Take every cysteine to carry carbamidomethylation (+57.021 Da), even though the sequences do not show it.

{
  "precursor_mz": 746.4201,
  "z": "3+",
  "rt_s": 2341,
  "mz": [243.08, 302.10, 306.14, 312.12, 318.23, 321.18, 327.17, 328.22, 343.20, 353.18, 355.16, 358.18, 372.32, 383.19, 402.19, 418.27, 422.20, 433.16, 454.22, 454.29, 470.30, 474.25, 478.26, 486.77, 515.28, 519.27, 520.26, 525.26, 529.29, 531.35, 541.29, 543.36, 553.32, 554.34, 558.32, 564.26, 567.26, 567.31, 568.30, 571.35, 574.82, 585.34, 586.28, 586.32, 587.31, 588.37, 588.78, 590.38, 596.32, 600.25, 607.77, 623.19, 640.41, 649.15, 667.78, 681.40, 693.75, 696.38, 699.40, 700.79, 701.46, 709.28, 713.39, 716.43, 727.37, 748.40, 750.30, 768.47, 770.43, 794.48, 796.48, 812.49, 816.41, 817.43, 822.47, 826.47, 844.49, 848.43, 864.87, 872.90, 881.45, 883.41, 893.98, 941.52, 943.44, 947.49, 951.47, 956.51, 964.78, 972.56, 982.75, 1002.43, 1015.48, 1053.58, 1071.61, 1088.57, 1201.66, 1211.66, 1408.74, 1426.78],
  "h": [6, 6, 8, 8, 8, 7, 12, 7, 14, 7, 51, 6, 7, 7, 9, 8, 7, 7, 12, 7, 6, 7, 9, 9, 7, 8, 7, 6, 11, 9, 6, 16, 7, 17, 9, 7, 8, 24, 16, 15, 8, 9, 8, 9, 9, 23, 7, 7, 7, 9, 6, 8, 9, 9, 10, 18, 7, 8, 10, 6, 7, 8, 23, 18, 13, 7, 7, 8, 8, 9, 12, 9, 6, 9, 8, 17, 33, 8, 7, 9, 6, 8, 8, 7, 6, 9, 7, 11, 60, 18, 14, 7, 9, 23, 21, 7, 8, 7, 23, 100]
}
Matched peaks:
  418.27 y4
  531.35 y5
  588.37 y6
  716.43 y7
  844.49 y8
  972.56 y9
  486.77 y9²⁺
  1071.61 y10
  713.39 y13²⁺
  826.47 y15²⁺
  343.20 b3
  515.28 b5
  586.32 b6
  699.40 b7
  812.49 b8
  571.35 y6-NH3
  478.26 y9-NH3²⁺
  1408.74 y13-NH3
  1053.58 y20-H2O²⁺
  568.30 b6-H2O
  681.40 b7-H2O
  794.48 b8-H2O
  355.16 internal PQE
Top candidate: LQTATALLPQEVQQQGLTVAK
Chance of being right: 0.99
Mods: none | Theoretical neutral mass: 2236.2427 Da | Share of listed intensity explained: 33% | Cleavages seen: 12 of 20 | Protein: Efflux pump membrane transporter (acrB2, A0A0H3C4R5) | Location: 112-132 | Organism: Caulobacter vibrioides | Observed mass: 2236.238 Da | Stretches of unproven order: L1-T3, A4-T5, P9-E11, T18-K21

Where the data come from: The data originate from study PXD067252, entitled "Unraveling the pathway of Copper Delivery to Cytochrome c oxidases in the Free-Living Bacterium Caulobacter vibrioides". Sampled organism(s): Caulobacter vibrioides NA1000. Recorded for this sample: strain: NA1000; material: whole cells. Enzyme used for proteolysis: trypsin. MS instrument: timsTOF Pro.